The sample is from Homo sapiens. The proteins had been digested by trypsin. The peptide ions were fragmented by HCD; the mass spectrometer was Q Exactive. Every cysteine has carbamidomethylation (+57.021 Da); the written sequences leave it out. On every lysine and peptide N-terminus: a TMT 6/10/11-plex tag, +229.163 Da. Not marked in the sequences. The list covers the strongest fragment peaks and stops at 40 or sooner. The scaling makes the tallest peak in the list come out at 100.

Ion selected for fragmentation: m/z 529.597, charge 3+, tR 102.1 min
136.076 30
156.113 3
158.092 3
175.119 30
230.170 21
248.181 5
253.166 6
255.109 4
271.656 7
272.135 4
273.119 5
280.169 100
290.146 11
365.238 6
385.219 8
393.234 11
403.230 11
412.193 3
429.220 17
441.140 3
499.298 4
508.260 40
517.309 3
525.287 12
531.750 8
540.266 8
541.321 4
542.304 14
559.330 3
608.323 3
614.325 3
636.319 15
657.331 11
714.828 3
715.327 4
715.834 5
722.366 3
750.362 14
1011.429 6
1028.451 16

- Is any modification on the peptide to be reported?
  No modifications to list.

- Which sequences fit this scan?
  YDQNYDIRDR (99%)

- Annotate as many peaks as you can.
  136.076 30 imm Y
156.113 3 none
158.092 3 y1-NH3
175.119 30 y1
230.170 21 tag ion
248.181 5 none
253.166 6 none
255.109 4 none
271.656 7 y4-NH3 2+
272.135 4 y2-H2O
273.119 5 y2-NH3
280.169 100 y4 2+
290.146 11 y2
365.238 6 a1
385.219 8 internal-DIR
393.234 11 b1
403.230 11 none
412.193 3 none
429.220 17 y3-NH3
441.140 3 none
499.298 4 none
508.260 40 b2
517.309 3 none
525.287 12 none
531.750 8 y8-NH3 2+
540.266 8 y8 2+
541.321 4 y4-H2O
542.304 14 y4-NH3
559.330 3 y4
608.323 3 a3
614.325 3 none
636.319 15 b3
657.331 11 y5-NH3
714.828 3 none
715.327 4 none
715.834 5 none
722.366 3 a4
750.362 14 b4
1011.429 6 b6-NH3
1028.451 16 b6

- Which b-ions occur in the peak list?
  b1, b2, b3, b4 and b6.